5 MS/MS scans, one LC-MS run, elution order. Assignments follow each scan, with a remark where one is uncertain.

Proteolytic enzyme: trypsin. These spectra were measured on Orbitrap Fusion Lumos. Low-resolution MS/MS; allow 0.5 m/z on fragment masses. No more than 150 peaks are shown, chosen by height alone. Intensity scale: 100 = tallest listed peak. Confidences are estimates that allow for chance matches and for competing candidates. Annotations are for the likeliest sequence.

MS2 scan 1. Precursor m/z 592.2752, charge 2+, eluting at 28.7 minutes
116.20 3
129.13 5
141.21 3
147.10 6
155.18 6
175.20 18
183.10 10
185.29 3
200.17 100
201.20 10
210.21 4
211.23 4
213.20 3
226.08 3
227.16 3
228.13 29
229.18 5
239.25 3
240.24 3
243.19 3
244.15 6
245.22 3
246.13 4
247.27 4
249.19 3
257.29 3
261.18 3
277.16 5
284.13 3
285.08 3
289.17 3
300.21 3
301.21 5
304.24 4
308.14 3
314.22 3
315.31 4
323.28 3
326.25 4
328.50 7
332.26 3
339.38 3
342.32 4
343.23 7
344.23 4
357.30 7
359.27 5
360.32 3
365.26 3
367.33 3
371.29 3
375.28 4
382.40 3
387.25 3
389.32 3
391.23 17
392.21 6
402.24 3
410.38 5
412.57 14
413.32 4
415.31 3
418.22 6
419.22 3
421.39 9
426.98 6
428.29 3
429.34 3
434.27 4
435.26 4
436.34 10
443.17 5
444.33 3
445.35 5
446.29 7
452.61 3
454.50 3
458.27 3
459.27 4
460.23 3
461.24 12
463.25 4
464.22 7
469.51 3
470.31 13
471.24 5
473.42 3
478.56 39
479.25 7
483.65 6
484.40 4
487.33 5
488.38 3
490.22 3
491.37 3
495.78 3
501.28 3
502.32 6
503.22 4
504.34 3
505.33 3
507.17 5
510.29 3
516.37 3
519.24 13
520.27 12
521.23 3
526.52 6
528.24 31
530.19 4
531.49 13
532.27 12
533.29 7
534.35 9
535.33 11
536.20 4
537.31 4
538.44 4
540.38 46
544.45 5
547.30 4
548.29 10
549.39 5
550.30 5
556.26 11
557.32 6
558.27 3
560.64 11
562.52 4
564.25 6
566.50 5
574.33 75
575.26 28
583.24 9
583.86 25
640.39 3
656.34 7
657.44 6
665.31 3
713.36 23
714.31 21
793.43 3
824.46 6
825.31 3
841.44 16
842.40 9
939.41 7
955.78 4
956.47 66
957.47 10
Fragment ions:
175.20: y1 +R
304.24: y2 +E
391.23: y3 +S
519.24: y4 +Q
656.34: y5 +H
713.36: y6 +G
841.44: y7 +Q
421.39: y7^2
478.56: y8^2 +N
343.23: b3 +DIN
528.24: b5 +QG
665.31: b6 +H
793.43: b7 +Q
501.28: y4-H2O
326.25: b3-NH3
510.29: b5-H2O
583.24: prec-H2O^2
392.21: y3 13C
842.40: y7 13C
Peptide matches: {"DINQGHQSER": "firm, 99%"}

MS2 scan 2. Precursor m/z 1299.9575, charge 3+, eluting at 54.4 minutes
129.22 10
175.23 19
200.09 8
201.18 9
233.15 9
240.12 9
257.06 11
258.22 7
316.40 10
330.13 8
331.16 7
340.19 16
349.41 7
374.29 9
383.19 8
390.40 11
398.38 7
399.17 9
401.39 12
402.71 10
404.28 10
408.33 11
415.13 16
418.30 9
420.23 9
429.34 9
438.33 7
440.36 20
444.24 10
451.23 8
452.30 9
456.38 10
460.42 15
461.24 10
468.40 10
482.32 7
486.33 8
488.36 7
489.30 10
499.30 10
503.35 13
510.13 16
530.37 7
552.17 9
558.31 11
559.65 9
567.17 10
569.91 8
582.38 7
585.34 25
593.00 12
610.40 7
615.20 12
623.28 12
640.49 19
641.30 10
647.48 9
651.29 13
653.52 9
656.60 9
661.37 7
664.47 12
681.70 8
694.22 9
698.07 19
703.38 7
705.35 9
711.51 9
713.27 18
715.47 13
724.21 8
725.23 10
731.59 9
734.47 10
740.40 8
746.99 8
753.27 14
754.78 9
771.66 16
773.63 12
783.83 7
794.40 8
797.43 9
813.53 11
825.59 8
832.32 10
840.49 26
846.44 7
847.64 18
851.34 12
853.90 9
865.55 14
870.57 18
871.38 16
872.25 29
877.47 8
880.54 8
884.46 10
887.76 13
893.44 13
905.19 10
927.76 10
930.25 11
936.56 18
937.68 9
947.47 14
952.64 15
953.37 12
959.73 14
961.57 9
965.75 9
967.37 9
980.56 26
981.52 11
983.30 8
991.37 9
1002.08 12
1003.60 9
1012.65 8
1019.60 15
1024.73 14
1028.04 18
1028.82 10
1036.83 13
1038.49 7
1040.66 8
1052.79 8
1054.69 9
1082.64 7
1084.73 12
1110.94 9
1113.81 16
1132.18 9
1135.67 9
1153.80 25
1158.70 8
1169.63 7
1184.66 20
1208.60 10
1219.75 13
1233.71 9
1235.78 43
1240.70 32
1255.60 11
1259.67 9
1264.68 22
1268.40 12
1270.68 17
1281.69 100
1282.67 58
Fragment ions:
175.23: y1 +R
1019.60: y8
661.37: y18^3
1002.08: b19^2
740.40: b7-H2O
1235.78: b35-H2O^3
Peptide matches: {"EKANTDVIFTVDGFSFSGSGQNAGMAFVSLKNWSER selected as M+1": "speculative, 35%"}

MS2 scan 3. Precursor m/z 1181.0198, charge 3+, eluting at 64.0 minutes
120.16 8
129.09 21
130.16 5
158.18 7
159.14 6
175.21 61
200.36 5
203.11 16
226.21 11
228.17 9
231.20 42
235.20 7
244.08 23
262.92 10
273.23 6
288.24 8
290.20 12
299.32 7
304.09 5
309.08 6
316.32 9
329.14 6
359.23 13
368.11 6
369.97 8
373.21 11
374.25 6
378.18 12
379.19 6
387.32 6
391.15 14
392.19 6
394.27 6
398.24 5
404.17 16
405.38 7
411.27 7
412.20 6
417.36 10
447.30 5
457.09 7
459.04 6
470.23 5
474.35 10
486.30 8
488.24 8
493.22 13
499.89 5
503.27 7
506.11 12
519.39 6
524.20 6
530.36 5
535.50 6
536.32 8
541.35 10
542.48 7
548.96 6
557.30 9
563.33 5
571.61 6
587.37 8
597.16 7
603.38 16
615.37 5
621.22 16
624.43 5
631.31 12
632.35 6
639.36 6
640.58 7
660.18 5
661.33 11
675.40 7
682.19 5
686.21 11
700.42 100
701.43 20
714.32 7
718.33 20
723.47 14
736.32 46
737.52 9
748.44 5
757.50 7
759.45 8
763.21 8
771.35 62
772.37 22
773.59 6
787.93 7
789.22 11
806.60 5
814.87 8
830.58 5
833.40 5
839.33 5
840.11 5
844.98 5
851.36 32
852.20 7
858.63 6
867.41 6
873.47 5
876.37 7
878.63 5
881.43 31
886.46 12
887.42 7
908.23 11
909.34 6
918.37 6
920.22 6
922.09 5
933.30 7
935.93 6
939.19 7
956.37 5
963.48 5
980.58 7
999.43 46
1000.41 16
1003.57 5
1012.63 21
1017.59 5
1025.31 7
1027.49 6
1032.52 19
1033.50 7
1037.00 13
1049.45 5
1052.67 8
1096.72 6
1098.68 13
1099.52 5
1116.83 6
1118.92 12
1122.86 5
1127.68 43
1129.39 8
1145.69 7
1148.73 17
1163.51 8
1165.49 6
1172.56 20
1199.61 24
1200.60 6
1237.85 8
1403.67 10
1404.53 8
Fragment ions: nothing assigned
Peptide matches: unassigned

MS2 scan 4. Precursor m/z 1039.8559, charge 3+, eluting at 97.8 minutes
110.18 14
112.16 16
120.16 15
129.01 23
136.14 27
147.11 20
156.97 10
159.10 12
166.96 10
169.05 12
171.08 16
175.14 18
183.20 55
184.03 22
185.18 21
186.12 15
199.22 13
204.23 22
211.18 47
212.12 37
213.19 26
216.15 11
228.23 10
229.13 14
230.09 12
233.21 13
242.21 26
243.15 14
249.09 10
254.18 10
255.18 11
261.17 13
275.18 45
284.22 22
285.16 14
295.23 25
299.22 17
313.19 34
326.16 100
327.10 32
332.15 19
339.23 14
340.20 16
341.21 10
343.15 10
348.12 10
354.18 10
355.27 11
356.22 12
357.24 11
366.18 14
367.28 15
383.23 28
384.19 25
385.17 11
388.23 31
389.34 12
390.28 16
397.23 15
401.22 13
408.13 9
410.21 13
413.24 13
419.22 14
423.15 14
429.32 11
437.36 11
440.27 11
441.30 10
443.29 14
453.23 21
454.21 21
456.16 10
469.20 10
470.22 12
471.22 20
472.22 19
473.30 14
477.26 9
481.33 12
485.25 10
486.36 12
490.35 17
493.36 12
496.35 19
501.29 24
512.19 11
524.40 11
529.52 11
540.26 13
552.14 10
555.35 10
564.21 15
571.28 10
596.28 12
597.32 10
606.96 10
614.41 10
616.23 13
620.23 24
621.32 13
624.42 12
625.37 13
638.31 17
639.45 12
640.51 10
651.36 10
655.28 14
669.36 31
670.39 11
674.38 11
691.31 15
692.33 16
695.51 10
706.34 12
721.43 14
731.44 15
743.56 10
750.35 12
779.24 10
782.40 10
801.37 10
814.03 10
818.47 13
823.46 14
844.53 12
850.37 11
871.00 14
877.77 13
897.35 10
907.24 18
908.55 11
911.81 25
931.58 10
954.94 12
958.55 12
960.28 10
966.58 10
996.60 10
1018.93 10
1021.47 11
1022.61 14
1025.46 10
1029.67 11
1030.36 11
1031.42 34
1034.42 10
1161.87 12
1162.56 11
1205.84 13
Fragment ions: nothing assigned
Peptide matches: unknown

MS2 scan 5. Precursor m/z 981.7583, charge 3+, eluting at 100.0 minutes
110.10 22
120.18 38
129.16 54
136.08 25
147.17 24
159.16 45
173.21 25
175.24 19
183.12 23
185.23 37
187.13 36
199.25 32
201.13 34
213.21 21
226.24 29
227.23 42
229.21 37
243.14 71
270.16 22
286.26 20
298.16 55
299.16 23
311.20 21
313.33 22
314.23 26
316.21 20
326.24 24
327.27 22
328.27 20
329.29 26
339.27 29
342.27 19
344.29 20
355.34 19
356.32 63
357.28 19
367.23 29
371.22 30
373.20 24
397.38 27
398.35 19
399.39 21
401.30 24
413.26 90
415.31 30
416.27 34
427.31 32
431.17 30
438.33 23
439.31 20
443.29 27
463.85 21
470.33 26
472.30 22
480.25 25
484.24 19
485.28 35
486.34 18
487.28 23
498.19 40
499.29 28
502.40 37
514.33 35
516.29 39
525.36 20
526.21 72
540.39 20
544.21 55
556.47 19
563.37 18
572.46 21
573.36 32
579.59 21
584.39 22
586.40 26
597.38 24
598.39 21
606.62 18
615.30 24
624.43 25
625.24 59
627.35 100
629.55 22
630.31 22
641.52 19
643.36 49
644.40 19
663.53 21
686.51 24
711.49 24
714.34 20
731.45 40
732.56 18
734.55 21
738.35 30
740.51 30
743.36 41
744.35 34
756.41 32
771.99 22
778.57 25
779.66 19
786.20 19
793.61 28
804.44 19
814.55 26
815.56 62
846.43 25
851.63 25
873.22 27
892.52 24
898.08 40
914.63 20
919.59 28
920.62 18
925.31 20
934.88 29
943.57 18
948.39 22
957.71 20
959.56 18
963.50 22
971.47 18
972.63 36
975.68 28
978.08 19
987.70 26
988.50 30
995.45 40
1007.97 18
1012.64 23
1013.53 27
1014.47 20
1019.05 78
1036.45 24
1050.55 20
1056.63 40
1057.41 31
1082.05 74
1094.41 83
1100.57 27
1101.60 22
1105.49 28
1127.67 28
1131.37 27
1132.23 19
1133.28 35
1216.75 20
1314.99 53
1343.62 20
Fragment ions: nothing assigned
Peptide matches: none found